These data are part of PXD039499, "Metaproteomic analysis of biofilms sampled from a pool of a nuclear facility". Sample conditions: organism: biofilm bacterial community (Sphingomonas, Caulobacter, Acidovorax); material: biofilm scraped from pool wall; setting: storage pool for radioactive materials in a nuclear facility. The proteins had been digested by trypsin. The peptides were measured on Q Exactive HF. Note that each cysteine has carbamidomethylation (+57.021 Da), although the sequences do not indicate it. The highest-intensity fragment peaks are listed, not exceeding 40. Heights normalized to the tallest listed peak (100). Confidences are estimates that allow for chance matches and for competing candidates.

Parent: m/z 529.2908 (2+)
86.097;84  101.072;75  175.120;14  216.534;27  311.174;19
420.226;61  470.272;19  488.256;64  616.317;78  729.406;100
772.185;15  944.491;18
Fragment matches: {"175.120": "y1", "488.256": "y4", "616.317": "y5", "729.406": "y6", "944.491": "y8", "311.174": "b3-H2O", "86.097": "L/I immonium", "101.072": "Q immonium"}
Candidate peptides:
* LSQLQNQAR | secure, 99%
Molecular formula: C43H76N16O15; Error: -0.5 ppm; Cleavages seen: 5 of 8; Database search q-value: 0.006; Measured neutral mass: 1056.567 Da; Order taken from the database: S2-Q3, N6-A8